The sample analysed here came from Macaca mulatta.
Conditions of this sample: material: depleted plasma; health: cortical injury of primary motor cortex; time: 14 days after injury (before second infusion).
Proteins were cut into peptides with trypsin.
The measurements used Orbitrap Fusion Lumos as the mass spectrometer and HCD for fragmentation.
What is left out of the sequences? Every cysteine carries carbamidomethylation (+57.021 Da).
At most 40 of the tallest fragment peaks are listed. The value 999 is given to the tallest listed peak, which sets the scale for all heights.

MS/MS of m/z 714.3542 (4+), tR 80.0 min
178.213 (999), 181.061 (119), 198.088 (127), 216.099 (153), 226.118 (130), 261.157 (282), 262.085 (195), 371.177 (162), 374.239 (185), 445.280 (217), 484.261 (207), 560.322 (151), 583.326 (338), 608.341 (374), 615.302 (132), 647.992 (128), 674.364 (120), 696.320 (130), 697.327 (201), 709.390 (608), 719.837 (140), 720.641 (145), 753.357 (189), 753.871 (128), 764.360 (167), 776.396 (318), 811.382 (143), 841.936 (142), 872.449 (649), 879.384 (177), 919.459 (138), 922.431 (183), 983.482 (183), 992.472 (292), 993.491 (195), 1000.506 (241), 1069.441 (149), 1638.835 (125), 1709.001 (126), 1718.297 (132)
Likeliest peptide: TCSKSSIDIKNGFISESQYTYALNK [0.99]
Formula: C124H196N32O43S | Theoretical neutral mass: 2853.3855 Da | Mass error: +0.8 ppm | Bonds covered: 13 of 24 | Protein's organism: Macaca mulatta | Neutral mass: 2853.388 Da | Residues whose order the peaks leave open: T1-C2, S3-I7, K10-I14, E16-S17, N24-K25
Peak labels:
| m/z | ion |
|---|---|
| 198.088 | internal SQ-H2O |
| 216.099 | internal SQ |
| 261.157 | y(2) |
| 262.085 | b(2) |
| 374.239 | y(3) |
| 445.280 | y(4) |
| 608.341 | y(5) |
| 709.390 | y(6) |
| 764.360 | b(7) |
| 776.396 | b(14)^2+ |
| 872.449 | y(7) |
| 879.384 | b(8) |
| 983.482 | y(8)-NH3 |
| 992.472 | b(9) |
| 1000.506 | y(8) |
| 1638.835 | b(15) |